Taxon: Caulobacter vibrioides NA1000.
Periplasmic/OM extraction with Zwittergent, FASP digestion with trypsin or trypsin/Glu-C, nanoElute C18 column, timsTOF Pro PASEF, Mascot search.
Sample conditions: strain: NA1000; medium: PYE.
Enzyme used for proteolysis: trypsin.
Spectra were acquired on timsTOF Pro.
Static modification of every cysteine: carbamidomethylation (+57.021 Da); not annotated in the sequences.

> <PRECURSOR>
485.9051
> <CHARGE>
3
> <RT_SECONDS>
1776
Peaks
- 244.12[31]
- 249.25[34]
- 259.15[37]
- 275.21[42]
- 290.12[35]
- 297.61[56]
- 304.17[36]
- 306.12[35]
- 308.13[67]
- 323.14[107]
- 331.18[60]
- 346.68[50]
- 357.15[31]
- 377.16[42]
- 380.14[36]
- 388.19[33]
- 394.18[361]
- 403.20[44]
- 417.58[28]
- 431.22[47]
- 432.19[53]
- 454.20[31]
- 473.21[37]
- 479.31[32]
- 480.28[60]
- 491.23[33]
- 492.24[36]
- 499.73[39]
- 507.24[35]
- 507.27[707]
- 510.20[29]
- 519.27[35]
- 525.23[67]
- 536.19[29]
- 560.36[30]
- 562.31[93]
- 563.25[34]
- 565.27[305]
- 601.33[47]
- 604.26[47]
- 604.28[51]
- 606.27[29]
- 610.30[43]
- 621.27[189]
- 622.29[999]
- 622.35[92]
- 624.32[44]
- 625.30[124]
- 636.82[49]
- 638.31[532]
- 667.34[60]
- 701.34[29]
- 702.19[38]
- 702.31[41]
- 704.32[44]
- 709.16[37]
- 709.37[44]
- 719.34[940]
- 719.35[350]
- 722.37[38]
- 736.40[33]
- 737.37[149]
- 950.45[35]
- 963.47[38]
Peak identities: y5 565.27, y6 +G 622.29, y7 +P 719.35, b3 +NAH 323.14, b4 +A 394.18, b5 +I 507.27, b6 +M 638.31, b7 +V 737.37, y6-H2O 604.28, y7-H2O 701.34, y7-NH3 702.31, b3-NH3 306.12, b4-NH3 377.16, b6-NH3 621.27
Proposed sequence: NAHAIMVPGGFGER
Reliability: fairly confident, 90%
Chemical formula: C63H98N20O18S; Monoisotopic mass: 1454.7089 Da; Mass error: -10.6 ppm; Matched intensity: 56%; Bonds covered: 7 of 13; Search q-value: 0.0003